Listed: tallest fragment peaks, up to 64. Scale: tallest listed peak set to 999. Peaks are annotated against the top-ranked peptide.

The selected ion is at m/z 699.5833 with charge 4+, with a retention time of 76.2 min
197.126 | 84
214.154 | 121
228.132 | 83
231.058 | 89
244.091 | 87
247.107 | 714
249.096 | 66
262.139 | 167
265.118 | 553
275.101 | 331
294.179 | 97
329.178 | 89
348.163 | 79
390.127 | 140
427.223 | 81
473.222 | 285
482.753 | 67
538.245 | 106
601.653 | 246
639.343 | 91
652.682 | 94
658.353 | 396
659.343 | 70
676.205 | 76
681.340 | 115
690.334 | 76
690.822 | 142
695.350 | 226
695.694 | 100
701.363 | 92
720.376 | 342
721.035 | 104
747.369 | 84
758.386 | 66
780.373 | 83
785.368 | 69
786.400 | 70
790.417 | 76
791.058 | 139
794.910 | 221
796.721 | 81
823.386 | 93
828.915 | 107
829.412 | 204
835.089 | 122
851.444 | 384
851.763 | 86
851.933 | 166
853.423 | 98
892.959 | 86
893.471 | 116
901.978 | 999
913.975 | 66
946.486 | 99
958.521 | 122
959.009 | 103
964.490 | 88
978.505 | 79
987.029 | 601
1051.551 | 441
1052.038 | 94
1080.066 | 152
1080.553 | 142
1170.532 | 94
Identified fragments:
ion	m/z
y2 +DK	262.139
y4 +FE	538.245
y6 +NK	780.373
y8 +LA	964.490
y8^2	482.753
y13^2	794.910
y14^2 +L	851.444
y15^2 +T	901.978
y15^3	601.653
y16^2 +I	958.521
y16^3	639.343
y17^2 +G	987.029
y17^3	658.353
y18^2 +E	1051.551
y18^3	701.363
y19^2 +G	1080.066
y19^3	720.376
y20^3 +N	758.386
y21^3 +D	796.721
y22^3 +D	835.089
y8-H2O	946.486
y13-NH3^2	786.400
y15-H2O^2	892.959
y15-NH3^2	893.471
y17-NH3^2	978.505
b2-H2O	275.101
b3-H2O	390.127
b6-H2O	676.205
a2	265.118
DD internal	231.058
GEG internal	244.091
First choice: EYDDNGEGITLFRPSHLANKFEDK
Confidence in the match: very high
Formula: C123H183N33O42
Matched intensity: 61%
Bond coverage: 14 of 23
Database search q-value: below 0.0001
Measured neutral mass: 2794.304 Da
Stretches of unproven order: E1-Y2, F12-H16, L17-A18, N19-K20, F21-E22, D23-K24

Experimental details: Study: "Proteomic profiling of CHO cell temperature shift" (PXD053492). Organism: Cricetulus griseus. The proteins were cleaved with trypsin. Acquisition: HCD on Orbitrap Eclipse.